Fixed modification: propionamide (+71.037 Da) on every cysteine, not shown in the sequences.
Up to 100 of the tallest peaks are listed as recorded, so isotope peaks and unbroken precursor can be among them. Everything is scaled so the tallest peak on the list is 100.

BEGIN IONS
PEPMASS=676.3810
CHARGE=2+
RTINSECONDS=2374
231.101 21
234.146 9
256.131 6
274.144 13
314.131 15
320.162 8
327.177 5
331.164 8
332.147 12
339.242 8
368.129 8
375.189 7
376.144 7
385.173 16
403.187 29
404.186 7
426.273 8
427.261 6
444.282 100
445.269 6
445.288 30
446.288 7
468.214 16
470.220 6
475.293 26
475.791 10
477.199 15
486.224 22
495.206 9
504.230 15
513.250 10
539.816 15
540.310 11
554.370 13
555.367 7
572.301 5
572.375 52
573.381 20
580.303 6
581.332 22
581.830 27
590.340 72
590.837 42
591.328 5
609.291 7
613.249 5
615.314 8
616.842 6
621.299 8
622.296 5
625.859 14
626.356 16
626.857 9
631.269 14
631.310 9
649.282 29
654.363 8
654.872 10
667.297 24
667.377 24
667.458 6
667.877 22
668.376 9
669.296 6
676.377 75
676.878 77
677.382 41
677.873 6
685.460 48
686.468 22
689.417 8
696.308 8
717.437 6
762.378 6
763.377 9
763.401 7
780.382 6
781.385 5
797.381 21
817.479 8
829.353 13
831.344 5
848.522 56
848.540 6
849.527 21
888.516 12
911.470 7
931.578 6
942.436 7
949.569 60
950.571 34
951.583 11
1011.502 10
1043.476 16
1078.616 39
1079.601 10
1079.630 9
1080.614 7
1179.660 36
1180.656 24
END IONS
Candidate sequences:
1. TATETYIKPISK (prob. 0.99)
Formula: C61H102N14O20 | Mass error: +5.9 ppm | Backbone bonds with an ion: 9 of 11 | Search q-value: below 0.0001 | Source protein: Unconventional myosin-Va (MYO5A, Q9Y4I1) | Residues: 382-393 | Protein's organism: Homo sapiens | Neutral mass: 1350.747 Da | Cleavage: one end was not made by the enzyme | Order not fixed by the main ion series: P9-I10, S11-K12
Ion assignments:
- internal TE, 231.10
- y2, 234.15
- b3-H2O, 256.13
- b3, 274.14
- internal TET, 332.15
- internal IKP, 339.24
- a4, 375.19
- b4-H2O, 385.17
- b4, 403.19
- b4 13C, 404.19
- y4-H2O, 426.27
- y4-NH3, 427.26
- y4, 444.28
- y4 13C, 445.29
- y4 13C2, 446.29
- y8 2+, 475.29
- y8 2+ 13C, 475.79
- b5-H2O, 486.22
- b5, 504.23
- y9 2+, 539.82
- y5-H2O, 554.37
- y5, 572.38
- y5 13C, 573.38
- y10-H2O 2+, 581.33
- y10-NH3 2+, 581.83
- y10 2+, 590.34
- y10 2+ 13C, 590.84
- y11-H2O 2+, 616.84
- y11 2+, 625.86
- y11 2+ 13C, 626.36
- y11 2+ 13C2, 626.86
- b6-H2O, 649.28
- b6, 667.30
- prec-H2O 2+, 667.38
- y6-H2O, 667.46
- prec-H2O 2+ 13C, 667.88
- prec-H2O 2+ 13C2, 668.38
- prec 2+, 676.38
- prec 2+ 13C, 676.88
- prec 2+ 13C2, 677.38
- y6, 685.46
- y6 13C, 686.47
- b7-H2O, 762.38
- b7, 780.38
- b7 13C, 781.39
- y7, 848.52
- y7 13C, 849.53
- y8-H2O, 931.58
- y8, 949.57
- y8 13C, 950.57
- y9, 1078.62
- y10, 1179.66
- y10 13C, 1180.66

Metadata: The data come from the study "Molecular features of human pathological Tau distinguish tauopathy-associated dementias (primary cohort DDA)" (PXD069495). Sample species: Homo sapiens. Sample details: material: cerebral cortex; clinical group: chronic traumatic encephalopathy; extract: sarkosyl-insoluble fraction. Peptides were produced with trypsin as the protease. Spectra from timsTOF Pro.